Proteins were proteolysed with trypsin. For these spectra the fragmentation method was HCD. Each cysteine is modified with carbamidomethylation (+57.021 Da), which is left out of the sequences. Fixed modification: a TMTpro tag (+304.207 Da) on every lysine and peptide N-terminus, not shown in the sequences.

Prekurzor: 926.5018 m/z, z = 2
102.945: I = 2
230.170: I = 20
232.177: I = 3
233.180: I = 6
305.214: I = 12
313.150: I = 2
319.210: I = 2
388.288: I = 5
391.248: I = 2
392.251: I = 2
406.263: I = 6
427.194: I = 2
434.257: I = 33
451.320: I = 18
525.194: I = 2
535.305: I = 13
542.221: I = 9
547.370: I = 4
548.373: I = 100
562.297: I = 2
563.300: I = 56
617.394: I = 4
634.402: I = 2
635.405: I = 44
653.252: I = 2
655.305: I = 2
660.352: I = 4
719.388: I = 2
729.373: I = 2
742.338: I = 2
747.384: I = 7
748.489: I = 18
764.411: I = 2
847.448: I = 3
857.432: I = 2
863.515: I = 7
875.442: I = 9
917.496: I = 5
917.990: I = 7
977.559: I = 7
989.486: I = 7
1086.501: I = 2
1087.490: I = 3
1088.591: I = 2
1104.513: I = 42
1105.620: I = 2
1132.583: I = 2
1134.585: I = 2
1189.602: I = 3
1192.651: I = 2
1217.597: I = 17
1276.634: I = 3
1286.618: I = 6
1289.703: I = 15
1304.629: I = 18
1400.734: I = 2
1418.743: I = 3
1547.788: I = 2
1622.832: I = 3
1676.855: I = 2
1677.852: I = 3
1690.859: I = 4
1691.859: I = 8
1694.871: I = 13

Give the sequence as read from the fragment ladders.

With m/z 926.5018 and charge 2+, the precursor has a neutral mass of 1850.989 Da.

The y series goes from the C-terminus, and its starting value is water plus a proton (19.018):
y1 451.320: +432.302 = K(+304.21)
y2 548.373: +97.053 = P
y3 635.405: +87.032 = S
y4 748.489: +113.084 = L/I
y5 863.515: +115.026 = D
y6 977.559: +114.044 = N
y7 1105.620: +128.061 = Q
y8 1192.651: +87.031 = S
y9 1289.703: +97.052 = P
y10 1418.743: +129.040 = E
From the end of the y ladder to the whole peptide (MH+): 433.25 = E with the terminal +304.21

b series, read from the N-terminus, beginning at a proton (1.007):
b1 434.257: +433.250 = E with the terminal +304.21
b2 563.300: +129.043 = E
b3 660.352: +97.052 = P
b4 747.384: +87.032 = S
b5 875.442: +128.058 = Q
b6 989.486: +114.044 = N
b7 1104.513: +115.027 = D
b8 1217.597: +113.084 = L/I
b9 1304.629: +87.032 = S
Last b -> MH+ - H2O (whole peptide): 529.36 = a gap, perhaps K(+304.21) + P

The matched sequence, EEPSQNDISPK, has a theoretical mass of 1850.987 Da. Telling L from I takes more than these masses.

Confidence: 0.99
Interpreted peaks: 451.32 [y1], 548.37 [y2], 635.41 [y3], 748.49 [y4], 863.52 [y5], 977.56 [y6], 1105.62 [y7], 1192.65 [y8], 1289.70 [y9], 1418.74 [y10], 434.26 [b1], 563.30 [b2], 660.35 [b3], 747.38 [b4], 875.44 [b5], 989.49 [b6], 1104.51 [b7], 1217.60 [b8], 1304.63 [b9], 617.39 [y3-H2O], 1088.59 [y7-NH3], 1400.73 [y10-H2O], 729.37 [b4-H2O], 857.43 [b5-H2O], 1086.50 [b7-H2O], 1087.49 [b7-NH3], 1286.62 [b9-H2O], 406.26 [a1], 535.31 [a2], 719.39 [a4], 847.45 [a5], 1189.60 [a8], 1276.63 [a9], 917.50 [precursor-H2O++], 917.99 [precursor-NH3++], 313.15 [internal PSQ], 427.19 [internal PSQN], 542.22 [internal PSQND], 655.31 [internal PSQNDI], 305.21 [cleaved tag]